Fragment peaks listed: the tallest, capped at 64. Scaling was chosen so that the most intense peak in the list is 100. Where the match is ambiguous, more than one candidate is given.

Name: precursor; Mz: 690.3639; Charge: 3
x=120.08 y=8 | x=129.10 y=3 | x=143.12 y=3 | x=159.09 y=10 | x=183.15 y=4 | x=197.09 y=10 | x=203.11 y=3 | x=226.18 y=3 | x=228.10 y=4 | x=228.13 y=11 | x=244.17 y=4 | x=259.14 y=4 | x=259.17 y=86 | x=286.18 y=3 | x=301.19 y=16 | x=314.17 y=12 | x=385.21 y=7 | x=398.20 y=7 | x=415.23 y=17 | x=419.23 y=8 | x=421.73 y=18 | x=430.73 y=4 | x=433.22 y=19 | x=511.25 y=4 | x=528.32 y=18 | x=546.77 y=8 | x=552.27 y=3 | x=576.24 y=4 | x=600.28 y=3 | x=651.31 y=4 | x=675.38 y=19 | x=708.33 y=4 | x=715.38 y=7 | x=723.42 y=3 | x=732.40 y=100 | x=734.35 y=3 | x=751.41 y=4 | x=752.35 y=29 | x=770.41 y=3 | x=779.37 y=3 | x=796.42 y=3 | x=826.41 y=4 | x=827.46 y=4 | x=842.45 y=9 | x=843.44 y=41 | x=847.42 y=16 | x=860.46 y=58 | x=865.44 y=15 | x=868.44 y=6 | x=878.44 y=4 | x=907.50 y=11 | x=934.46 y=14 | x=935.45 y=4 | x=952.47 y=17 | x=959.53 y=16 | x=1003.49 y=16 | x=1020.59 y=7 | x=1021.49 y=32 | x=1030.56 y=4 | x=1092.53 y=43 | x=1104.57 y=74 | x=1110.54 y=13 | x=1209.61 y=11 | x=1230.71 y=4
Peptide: [Acetyl]-TAVAEHTISSAVQGFLNGPK
Probability correct: 90%
Alternative assignments: none in contention
PTMs: acetylation on the N-terminus | Mass error: +5.3 ppm | Intensity explained: 66% | Backbone bonds with an ion: 15 of 19 | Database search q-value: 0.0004 | Observed mass: 2068.070 Da | Order taken from the database: T1-V3, E5-H6, P19-K20
Labelled peaks: 244.17 is y2; 301.19 is y3; 415.23 is y4; 528.32 is y5; 675.38 is y6; 732.40 is y7; 860.46 is y8; 430.73 is y8(2+); 959.53 is y9; 1030.56 is y10; 878.44 is y17(2+); 314.17 is b3; 385.21 is b4; 651.31 is b6; 752.35 is b7; 865.44 is b8; 433.22 is b8(2+); 952.47 is b9; 1110.54 is b11; 1209.61 is b12; 129.10 is y1-18; 398.20 is y4-17; 715.38 is y7-17; 843.44 is y8-17; 197.09 is b2-18; 734.35 is b7-18; 847.42 is b8-18; 934.46 is b9-18; 1021.49 is b10-18; 511.25 is b10-18(2+); 1092.53 is b11-18; 546.77 is b11-18(2+); 286.18 is a3; 228.13 is internal VQ; 120.08 is imm F

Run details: Proteolysis was carried out with trypsin. Recorded with HCD fragmentation (instrument: Q Exactive).